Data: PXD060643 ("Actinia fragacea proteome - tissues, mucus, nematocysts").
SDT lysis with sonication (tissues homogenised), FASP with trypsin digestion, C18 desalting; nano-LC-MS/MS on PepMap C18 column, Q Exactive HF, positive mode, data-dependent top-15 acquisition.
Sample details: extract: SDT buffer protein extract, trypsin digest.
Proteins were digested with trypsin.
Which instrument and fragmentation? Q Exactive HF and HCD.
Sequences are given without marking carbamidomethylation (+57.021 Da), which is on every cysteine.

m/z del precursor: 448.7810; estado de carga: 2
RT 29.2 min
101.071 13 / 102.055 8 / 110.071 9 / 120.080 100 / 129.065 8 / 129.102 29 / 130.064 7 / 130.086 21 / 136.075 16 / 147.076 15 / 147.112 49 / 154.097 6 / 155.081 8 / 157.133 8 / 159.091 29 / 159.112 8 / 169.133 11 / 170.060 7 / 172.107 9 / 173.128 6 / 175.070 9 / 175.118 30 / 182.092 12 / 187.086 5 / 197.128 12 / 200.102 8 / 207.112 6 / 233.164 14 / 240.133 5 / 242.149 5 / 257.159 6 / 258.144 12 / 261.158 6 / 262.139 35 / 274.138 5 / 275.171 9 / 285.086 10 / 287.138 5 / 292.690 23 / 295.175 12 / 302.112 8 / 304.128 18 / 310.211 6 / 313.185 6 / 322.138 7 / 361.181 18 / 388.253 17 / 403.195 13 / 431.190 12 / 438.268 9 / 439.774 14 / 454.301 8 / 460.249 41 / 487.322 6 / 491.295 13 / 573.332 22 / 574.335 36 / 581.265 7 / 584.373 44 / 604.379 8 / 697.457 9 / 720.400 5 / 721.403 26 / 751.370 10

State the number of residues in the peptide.
8 residues in total.

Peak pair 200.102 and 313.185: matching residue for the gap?
Gap of 113.083 observed, consistent with residue mass 113.084 for leucine or isoleucine (L/I).

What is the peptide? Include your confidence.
{"QALPVLQK": "99%"}

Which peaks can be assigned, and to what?
m/z 101.071: a_1
m/z 129.102: y_1-H2O
m/z 130.086: y_1-NH3
m/z 147.112: y_1
m/z 172.107: a_2
m/z 182.092: b_2-H2O
m/z 200.102: b_2
m/z 257.159: y_2-H2O
m/z 258.144: y_2-NH3
m/z 275.171: y_2
m/z 292.690: y_5 2+
m/z 295.175: b_3-H2O
m/z 310.211: int. LPV
m/z 313.185: b_3
m/z 388.253: y_3
m/z 438.268: int. PVLQ
m/z 439.774: prec-H2O 2+
m/z 487.322: y_4
m/z 491.295: b_5-H2O
m/z 584.373: y_5
m/z 604.379: b_6-H2O
m/z 697.457: y_6

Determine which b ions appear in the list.
b2 and b3.

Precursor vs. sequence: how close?
The mass error is -1.8 ppm, as the calculated m/z is 448.7818.